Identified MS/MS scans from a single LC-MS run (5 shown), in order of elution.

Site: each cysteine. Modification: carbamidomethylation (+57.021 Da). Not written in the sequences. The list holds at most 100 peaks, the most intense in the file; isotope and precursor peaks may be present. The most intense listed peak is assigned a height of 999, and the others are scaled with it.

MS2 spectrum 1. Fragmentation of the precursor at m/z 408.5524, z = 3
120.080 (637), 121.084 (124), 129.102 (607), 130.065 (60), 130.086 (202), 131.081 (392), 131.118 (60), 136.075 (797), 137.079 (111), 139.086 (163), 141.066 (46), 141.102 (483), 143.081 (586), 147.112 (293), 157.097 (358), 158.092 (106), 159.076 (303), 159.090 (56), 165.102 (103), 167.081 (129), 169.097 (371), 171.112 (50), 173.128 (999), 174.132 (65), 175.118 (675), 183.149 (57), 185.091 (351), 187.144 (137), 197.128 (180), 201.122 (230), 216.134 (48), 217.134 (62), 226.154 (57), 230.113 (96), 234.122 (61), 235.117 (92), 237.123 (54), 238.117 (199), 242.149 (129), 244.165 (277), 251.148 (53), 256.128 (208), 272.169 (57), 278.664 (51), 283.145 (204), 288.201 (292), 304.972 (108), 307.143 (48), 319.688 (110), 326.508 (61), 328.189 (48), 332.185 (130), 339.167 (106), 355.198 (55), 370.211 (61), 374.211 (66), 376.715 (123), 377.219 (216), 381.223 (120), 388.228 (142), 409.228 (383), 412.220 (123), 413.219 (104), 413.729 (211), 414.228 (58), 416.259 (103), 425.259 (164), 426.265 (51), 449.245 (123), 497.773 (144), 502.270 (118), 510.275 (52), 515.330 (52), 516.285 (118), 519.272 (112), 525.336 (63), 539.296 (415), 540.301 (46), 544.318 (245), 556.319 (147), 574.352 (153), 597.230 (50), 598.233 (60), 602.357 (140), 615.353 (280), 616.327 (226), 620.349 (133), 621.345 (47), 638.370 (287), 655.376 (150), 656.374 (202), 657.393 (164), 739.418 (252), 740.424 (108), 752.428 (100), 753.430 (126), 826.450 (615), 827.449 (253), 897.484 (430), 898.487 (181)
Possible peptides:
1) AASPASTVNHLR (99%)
Protein's organism: Mus musculus; Order not fixed by the main ion series: none
Explained peaks: 175.118 is y1 | 288.201 is y2 | 425.259 is y3 | 539.296 is y4 | 638.370 is y5 | 319.688 is y5 2+ | 739.418 is y6 | 370.211 is y6 2+ | 826.450 is y7 | 413.729 is y7 2+ | 897.484 is y8 | 449.245 is y8 2+ | 497.773 is y9 2+ | 332.185 is y9 3+ | 143.081 is b2 | 230.113 is b3 | 158.092 is y1-NH3 | 238.117 is ASP-H2O internal | 256.128 is ASP internal | 414.228 is y7 2+ 13C | 426.265 is y3 13C | 540.301 is y4 13C | 740.424 is y6 13C | 827.449 is y7 13C | 898.487 is y8 13C

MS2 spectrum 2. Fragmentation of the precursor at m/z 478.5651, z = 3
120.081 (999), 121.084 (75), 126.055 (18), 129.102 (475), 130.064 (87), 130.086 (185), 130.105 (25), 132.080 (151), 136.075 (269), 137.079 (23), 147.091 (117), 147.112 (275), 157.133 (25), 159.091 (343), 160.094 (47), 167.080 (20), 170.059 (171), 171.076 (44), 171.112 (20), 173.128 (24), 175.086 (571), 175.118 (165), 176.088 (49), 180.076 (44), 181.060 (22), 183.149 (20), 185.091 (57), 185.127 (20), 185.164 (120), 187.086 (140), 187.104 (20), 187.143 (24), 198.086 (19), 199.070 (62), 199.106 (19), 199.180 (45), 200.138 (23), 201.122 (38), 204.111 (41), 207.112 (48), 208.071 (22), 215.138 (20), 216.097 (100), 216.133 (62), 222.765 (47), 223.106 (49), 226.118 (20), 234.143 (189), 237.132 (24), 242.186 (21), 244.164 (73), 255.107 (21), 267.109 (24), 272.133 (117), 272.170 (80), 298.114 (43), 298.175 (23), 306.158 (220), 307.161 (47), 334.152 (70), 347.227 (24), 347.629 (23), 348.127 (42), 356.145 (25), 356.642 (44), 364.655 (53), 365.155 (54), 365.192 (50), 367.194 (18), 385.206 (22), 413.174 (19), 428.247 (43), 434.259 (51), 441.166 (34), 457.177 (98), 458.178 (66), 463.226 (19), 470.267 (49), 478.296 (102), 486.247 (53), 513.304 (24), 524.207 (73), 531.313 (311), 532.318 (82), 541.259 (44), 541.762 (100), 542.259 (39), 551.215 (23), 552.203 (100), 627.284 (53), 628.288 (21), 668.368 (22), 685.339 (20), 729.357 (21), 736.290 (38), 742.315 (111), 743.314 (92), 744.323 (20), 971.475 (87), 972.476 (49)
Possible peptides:
1) FWQSSEHPSISK picked at isotope +1 (99%)
Protein's organism: Mus musculus; Order not fixed by the main ion series: F1-W2, S4-E6
Explained peaks: 147.112 is y1 | 234.143 is y2 | 347.227 is y3 | 434.259 is y4 | 531.313 is y5 | 668.368 is y6 | 971.475 is y9 | 334.152 is b2 | 129.102 is y1-H2O | 130.086 is y1-NH3 | 216.133 is y2-H2O | 513.304 is y5-H2O | 541.259 is y10-H2O 2+ | 541.762 is y10-NH3 2+ | 306.158 is a2 | 298.175 is PSI internal | 385.206 is PSIS internal | 120.081 is imm(F) | 159.091 is imm(W) | 121.084 is imm(F) 13C | 130.105 is y1-H2O 13C | 160.094 is imm(W) 13C | 307.161 is a2 13C | 532.318 is y5 13C | 542.259 is y10-NH3 2+ 13C | 972.476 is y9 13C

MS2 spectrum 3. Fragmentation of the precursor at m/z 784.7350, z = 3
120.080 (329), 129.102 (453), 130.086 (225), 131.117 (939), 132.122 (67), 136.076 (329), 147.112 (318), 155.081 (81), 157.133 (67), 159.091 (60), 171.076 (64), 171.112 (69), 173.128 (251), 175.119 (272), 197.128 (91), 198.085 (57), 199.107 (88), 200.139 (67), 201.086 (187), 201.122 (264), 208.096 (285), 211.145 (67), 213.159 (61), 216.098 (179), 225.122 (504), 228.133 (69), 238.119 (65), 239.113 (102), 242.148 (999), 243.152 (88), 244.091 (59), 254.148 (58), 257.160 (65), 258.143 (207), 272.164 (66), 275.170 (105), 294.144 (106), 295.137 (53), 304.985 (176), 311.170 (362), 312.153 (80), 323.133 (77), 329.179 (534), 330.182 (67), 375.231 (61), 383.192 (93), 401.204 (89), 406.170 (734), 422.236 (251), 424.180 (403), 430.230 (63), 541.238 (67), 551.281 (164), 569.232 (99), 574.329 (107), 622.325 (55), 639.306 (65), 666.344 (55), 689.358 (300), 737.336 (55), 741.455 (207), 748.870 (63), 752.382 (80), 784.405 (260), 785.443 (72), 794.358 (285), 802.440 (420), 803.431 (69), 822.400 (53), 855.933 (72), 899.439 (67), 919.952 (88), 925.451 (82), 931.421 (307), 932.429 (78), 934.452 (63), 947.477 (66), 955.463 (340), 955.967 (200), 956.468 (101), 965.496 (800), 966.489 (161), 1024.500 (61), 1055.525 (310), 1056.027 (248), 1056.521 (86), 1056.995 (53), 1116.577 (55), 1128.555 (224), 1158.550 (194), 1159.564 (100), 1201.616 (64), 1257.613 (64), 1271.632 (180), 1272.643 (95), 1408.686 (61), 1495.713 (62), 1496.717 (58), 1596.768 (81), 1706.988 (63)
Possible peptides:
1) LQSIAELTSHLNIHNEEFQK picked at isotope +1 (99%)
Order not fixed by the main ion series: L1-Q2, E6-L7, N12-I13, N15-E16
Explained peaks: 147.112 is y1 | 275.170 is y2 | 422.236 is y3 | 551.281 is y4 | 794.358 is y6 | 931.421 is y7 | 1158.550 is y9 | 1271.632 is y10 | 1408.686 is y11 | 1495.713 is y12 | 1596.768 is y13 | 919.952 is y15 2+ | 955.463 is y16 2+ | 1055.525 is y18 2+ | 242.148 is b2 | 329.179 is b3 | 965.496 is b17 2+ | 129.102 is y1-H2O | 130.086 is y1-NH3 | 257.160 is y2-H2O | 258.143 is y2-NH3 | 225.122 is b2-NH3 | 311.170 is b3-H2O | 312.153 is b3-NH3 | 784.405 is precursor 3+ | 173.128 is SI-CO internal | 198.085 is QS-H2O internal | 200.139 is LN-CO internal | 201.086 is AE internal | 201.122 is SI internal | 216.098 is QS internal | 228.133 is LN internal | 244.091 is NE internal | 401.204 is SIAE internal | 120.080 is imm(F) | 243.152 is b2 13C | 330.182 is b3 13C | 932.429 is y7 13C | 955.967 is y16 2+ 13C | 956.468 is y16 2+ 13C2 | 1056.027 is y18 2+ 13C | 1056.521 is y18 2+ 13C2 | 1272.643 is y10 13C | 1496.717 is y12 13C

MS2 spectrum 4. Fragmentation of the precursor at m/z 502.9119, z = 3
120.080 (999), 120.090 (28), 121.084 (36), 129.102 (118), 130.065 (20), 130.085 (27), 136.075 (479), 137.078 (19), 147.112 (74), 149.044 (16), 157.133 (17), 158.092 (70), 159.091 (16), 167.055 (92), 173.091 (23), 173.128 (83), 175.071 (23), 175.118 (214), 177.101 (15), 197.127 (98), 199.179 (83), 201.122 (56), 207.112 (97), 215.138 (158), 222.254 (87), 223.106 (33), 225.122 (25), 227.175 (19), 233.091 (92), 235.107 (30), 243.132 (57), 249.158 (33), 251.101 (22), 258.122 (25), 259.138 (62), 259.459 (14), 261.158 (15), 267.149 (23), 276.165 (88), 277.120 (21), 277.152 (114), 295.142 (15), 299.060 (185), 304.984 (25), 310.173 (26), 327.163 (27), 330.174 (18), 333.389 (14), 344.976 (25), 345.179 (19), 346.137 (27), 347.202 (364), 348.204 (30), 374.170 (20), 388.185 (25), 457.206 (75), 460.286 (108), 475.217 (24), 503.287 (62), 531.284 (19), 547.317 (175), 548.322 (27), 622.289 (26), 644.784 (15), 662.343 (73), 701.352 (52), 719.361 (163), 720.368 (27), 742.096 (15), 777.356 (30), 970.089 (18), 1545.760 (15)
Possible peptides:
1) ELYSFFGDSLATR picked at isotope +1 (99%)
Protein's organism: Mus musculus; Order not fixed by the main ion series: E1-L2, Y3-F6
Explained peaks: 175.118 is y1 | 276.165 is y2 | 347.202 is y3 | 460.286 is y4 | 547.317 is y5 | 662.343 is y6 | 719.361 is y7 | 243.132 is b2 | 158.092 is y1-NH3 | 259.138 is y2-NH3 | 330.174 is y3-NH3 | 701.352 is y7-H2O | 225.122 is b2-H2O | 388.185 is b3-H2O | 475.217 is b4-H2O | 622.289 is b5-H2O | 215.138 is a2 | 173.091 is AT internal | 173.128 is SL-CO internal | 201.122 is SL internal | 207.112 is SF-CO internal | 223.106 is YS-CO internal | 233.091 is YS-H2O internal | 235.107 is SF internal | 249.158 is LY-CO internal | 251.101 is YS internal | 267.149 is FF-CO internal | 277.152 is LY internal | 295.142 is FF internal | 120.080 is imm(F) | 136.075 is imm(Y) | 121.084 is imm(F) 13C | 137.078 is imm(Y) 13C | 348.204 is y3 13C | 548.322 is y5 13C | 720.368 is y7 13C

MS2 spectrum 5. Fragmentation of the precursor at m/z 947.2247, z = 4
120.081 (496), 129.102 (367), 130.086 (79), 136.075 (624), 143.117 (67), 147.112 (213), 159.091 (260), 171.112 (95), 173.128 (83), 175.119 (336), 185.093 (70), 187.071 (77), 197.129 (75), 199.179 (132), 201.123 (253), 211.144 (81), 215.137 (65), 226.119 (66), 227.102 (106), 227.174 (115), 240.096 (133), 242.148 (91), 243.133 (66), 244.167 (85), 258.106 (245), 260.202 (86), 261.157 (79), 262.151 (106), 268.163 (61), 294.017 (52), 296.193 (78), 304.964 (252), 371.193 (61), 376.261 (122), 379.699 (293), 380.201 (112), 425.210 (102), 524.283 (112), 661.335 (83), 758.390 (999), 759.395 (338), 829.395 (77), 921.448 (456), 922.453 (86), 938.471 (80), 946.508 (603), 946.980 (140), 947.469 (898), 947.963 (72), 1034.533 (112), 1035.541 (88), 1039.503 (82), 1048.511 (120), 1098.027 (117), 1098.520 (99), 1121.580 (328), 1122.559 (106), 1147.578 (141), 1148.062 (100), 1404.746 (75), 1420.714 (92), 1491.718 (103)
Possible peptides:
1) EQLEEQLRPLPAHDYFEVVAADLSLYPHVYSR picked at isotope +1 (99%)
Order not fixed by the main ion series: E1-Q2, E4-A12, D14-E17, A21-L23
Explained peaks: 175.119 is y1 | 262.151 is y2 | 425.210 is y3 | 524.283 is y4 | 661.335 is y5 | 758.390 is y6 | 379.699 is y6 2+ | 921.448 is y7 | 1034.533 is y8 | 1121.580 is y9 | 1420.714 is y12 | 1122.559 is y19 2+ | 258.106 is b2 | 371.193 is b3 | 1404.746 is b12 | 1048.511 is b17 2+ | 1098.027 is b18 2+ | 1147.578 is b19 2+ | 240.096 is b2-H2O | 1039.503 is b17-H2O 2+ | 946.980 is precursor 4+ | 143.117 is VA-CO internal | 171.112 is VA internal | 173.128 is LS-CO internal | 187.071 is AD internal | 201.123 is LS internal | 211.144 is PL internal | 215.137 is LE-CO internal | 242.148 is QL internal | 243.133 is LE internal | 120.081 is imm(F) | 136.075 is imm(Y) | 380.201 is y6 2+ 13C | 759.395 is y6 13C | 922.453 is y7 13C | 1035.541 is y8 13C | 1098.520 is b18 2+ 13C

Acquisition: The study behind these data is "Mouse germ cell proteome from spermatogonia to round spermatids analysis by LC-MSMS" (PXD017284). The sample was obtained from Mus musculus. Conditions of this sample: material: male germ cells; fraction: fraction 3. Digestion enzyme: trypsin. These are HCD spectra acquired on Q Exactive HF.